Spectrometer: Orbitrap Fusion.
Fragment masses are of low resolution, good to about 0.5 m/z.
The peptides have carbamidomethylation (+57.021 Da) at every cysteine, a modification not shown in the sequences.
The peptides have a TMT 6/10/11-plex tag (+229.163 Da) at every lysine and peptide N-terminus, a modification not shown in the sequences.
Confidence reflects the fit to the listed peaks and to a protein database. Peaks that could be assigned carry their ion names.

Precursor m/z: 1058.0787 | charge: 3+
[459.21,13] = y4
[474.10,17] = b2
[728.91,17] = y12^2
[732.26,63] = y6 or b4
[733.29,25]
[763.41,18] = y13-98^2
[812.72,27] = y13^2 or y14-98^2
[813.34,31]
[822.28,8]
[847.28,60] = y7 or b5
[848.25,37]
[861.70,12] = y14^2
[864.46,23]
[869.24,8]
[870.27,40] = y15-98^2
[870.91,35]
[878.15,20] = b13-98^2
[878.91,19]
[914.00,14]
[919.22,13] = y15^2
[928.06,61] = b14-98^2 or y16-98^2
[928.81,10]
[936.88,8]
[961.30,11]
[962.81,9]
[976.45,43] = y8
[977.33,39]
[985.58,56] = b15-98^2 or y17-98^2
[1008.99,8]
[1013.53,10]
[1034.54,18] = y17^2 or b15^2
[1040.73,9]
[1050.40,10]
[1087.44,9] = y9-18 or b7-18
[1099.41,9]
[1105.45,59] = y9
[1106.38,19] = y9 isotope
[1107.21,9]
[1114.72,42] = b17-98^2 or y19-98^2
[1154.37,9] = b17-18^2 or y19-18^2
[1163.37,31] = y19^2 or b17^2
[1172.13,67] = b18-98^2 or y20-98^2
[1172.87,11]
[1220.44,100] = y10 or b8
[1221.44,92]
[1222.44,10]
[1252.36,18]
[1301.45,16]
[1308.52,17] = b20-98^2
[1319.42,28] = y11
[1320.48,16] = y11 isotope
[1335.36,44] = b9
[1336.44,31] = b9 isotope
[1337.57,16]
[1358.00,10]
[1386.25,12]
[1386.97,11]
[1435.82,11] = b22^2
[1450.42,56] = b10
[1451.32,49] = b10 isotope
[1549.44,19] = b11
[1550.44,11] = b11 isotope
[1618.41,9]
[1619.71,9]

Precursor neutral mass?
3171.214 Da, obtained as 3 × (m/z − 1.00728).

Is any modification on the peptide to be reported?
Yes. Present: phosphorylation on S12.

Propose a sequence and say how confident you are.
EDEEDEEDDDVS[Phospho]HVDEEDCLGVQR
Conf.: very high

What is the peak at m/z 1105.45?
The signal at m/z 1105.45 corresponds to y9, namely the last 9 residues (EEDCLGVQR), charge 1+.

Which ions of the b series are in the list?
b2, b9, b10, b11 and b22.

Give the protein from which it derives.
Peroxisomal membrane protein PEX14 (PEX14, O75381), residues 324 to 347.

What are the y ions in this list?
y4, y8, y9, y11, y12, y14 and y15.